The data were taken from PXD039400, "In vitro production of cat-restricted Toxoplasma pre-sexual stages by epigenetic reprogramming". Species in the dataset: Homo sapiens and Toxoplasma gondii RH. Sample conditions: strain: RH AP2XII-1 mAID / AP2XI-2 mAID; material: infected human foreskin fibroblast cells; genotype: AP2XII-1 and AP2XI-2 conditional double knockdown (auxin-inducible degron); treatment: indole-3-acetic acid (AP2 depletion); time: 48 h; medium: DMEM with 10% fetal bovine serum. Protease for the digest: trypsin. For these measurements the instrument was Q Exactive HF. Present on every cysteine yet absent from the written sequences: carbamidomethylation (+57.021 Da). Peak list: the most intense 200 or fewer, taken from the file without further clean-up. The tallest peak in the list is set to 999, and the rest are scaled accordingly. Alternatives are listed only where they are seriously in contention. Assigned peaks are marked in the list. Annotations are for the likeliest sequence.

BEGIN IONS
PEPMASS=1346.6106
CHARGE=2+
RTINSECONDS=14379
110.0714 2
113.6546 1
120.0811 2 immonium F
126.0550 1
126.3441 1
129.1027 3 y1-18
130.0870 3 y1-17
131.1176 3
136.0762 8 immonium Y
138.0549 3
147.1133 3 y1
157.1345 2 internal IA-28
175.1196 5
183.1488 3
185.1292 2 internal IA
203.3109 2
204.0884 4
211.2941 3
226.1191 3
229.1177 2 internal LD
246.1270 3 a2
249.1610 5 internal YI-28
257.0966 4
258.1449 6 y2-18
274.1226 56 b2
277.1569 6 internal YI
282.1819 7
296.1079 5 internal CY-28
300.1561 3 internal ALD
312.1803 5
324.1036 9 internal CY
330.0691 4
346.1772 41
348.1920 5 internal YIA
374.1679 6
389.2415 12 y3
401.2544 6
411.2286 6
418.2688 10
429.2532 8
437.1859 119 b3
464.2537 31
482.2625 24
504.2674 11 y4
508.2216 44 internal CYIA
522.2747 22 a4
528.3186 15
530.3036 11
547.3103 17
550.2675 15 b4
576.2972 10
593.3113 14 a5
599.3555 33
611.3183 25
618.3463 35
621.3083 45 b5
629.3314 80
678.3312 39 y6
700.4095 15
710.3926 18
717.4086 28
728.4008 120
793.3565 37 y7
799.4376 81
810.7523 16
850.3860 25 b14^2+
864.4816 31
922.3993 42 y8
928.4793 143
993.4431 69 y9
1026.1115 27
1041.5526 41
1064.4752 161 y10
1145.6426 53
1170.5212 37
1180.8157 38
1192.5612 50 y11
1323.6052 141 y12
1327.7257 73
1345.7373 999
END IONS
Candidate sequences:
1) LCYIALDFDEEMKAAEDSSDIEK (secure, 99%)
Calculated monoisotopic mass: 2691.1932 Da | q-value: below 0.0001 | Protein match: Actin (ACT1, P53476) | Position in protein: 217-239 | Taxon: Toxoplasma gondii | Order not shown by the fragments: L1-C2, L6-E11, I21-E22